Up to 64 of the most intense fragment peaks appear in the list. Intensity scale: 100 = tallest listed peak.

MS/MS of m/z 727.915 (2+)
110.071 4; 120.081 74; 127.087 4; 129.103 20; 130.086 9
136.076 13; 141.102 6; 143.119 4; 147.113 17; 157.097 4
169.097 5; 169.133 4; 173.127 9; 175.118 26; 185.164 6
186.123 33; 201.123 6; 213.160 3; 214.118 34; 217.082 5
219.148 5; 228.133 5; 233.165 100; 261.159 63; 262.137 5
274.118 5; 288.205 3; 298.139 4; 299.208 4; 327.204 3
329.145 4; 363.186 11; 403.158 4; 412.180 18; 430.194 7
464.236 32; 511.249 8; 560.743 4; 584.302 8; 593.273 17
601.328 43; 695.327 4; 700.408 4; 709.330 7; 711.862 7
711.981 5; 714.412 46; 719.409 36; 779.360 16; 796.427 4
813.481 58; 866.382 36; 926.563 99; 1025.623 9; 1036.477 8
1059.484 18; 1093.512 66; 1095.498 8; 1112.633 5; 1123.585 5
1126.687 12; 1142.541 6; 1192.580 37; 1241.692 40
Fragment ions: y1 +R 175.118; y5 601.328; y6 +L 714.412; y7 +V 813.481; y8 +L 926.563; y9 +V 1025.623; y10 +T 1126.687; b2 +NV 214.118; b3 +D 329.145; b4 +T 430.194; y5-NH3 584.302; b4-H2O 412.180; b5-H2O 511.249; a2 186.123; int TV-CO 173.127; int VL-CO 185.164; int TV 201.123; int VL 213.160; int DT 217.082
Likeliest peptide: NVDTVLVLPSIER (confidence 0.99)
Modifications: none | Theoretical neutral mass: 1453.8140 Da | Share of listed intensity explained: 37% | Bond coverage: 8 of 12 | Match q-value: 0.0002

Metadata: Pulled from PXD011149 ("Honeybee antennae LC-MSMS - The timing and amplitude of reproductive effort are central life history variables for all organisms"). Taxon: Apis mellifera. Proteolytic enzyme: trypsin. Data acquired on Q Exactive.